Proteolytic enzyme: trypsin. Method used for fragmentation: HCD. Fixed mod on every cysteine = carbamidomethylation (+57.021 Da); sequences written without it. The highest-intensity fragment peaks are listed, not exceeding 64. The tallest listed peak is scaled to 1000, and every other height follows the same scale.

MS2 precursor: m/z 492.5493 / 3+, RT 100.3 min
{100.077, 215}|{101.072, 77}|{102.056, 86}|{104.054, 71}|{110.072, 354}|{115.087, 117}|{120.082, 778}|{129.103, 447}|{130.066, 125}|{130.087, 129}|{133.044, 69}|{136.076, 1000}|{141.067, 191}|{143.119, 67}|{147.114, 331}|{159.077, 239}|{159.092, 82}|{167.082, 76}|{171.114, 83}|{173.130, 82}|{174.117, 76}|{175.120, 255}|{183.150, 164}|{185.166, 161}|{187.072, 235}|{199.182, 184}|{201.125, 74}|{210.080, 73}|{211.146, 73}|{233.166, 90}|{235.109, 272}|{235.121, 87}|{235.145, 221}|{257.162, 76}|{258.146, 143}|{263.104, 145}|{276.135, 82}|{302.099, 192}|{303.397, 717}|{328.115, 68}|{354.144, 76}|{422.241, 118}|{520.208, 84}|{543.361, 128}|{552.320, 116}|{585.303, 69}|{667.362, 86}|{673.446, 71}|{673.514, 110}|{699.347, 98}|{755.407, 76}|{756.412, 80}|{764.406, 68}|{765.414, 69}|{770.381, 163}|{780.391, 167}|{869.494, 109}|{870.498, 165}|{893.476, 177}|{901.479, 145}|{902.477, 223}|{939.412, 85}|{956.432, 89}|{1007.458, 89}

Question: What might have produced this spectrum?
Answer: GEDFAPCNYFQK
ID confidence: 99%

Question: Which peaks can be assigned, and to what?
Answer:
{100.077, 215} unassigned|{101.072, 77} imm(Q)|{102.056, 86} imm(E)|{104.054, 71} unassigned|{110.072, 354} unassigned|{115.087, 117} unassigned|{120.082, 778} imm(F)|{129.103, 447} y1-H2O|{130.066, 125} unassigned|{130.087, 129} y1-NH3|{133.044, 69} imm(C(cam))|{136.076, 1000} imm(Y)|{141.067, 191} unassigned|{143.119, 67} unassigned|{147.114, 331} y1|{159.077, 239} a2|{159.092, 82} unassigned|{167.082, 76} unassigned|{171.114, 83} unassigned|{173.130, 82} unassigned|{174.117, 76} unassigned|{175.120, 255} unassigned|{183.150, 164} unassigned|{185.166, 161} unassigned|{187.072, 235} b2|{199.182, 184} unassigned|{201.125, 74} unassigned|{210.080, 73} unassigned|{211.146, 73} unassigned|{233.166, 90} unassigned|{235.109, 272} unassigned|{235.121, 87} unassigned|{235.145, 221} unassigned|{257.162, 76} y2-H2O|{258.146, 143} y2-NH3|{263.104, 145} unassigned|{276.135, 82} unassigned|{302.099, 192} b3|{303.397, 717} unassigned|{328.115, 68} unassigned|{354.144, 76} unassigned|{422.241, 118} y3|{520.208, 84} b5|{543.361, 128} unassigned|{552.320, 116} unassigned|{585.303, 69} y4|{667.362, 86} unassigned|{673.446, 71} unassigned|{673.514, 110} unassigned|{699.347, 98} y5|{755.407, 76} unassigned|{756.412, 80} unassigned|{764.406, 68} unassigned|{765.414, 69} unassigned|{770.381, 163} unassigned|{780.391, 167} unassigned|{869.494, 109} unassigned|{870.498, 165} unassigned|{893.476, 177} unassigned|{901.479, 145} unassigned|{902.477, 223} unassigned|{939.412, 85} y7-NH3|{956.432, 89} y7|{1007.458, 89} unassigned